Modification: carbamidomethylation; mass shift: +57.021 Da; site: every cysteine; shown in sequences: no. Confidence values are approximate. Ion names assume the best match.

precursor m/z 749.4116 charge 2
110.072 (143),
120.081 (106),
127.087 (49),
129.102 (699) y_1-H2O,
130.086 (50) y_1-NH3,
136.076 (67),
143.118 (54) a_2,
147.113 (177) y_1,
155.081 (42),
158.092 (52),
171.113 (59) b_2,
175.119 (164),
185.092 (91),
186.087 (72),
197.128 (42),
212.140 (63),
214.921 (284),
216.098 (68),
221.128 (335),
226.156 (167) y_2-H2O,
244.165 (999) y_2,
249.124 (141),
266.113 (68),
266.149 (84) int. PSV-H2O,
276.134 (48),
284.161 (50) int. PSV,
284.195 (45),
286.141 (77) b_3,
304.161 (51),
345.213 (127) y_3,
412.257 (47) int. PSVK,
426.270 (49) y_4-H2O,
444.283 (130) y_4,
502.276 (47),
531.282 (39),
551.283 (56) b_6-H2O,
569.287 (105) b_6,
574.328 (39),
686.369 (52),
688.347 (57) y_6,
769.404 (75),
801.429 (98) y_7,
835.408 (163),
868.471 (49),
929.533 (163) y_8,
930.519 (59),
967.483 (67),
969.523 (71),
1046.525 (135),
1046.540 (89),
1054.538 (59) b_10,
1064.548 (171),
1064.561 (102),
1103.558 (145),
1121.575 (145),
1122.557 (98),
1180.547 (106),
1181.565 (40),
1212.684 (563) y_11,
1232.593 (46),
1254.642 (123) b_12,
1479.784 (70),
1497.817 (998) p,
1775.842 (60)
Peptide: LGDPSVKIEDVTPK (confidence 0.99)
Calculated monoisotopic mass: 1496.8086 Da
Share of listed intensity explained: 57%
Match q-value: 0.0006
Protein: PDZ domain-containing protein (LOC100821363, A0A0Q3E9C1)
Residues: 95-108
Termini: one end was not made by the enzyme
Stretches of unproven order: L1-G2, P4-V6, E9-D10

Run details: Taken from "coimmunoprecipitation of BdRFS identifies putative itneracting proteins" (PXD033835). The sample was obtained from Brachypodium distachyon. Experimental condition: material: leaf; health: healthy; extract: co-immunoprecipitation eluate, in-gel trypsin digest. The proteins had been digested by trypsin. Mass spectrometer: Q Exactive HF. Fragments with a clear isotope pattern were recalculated as singly charged ions.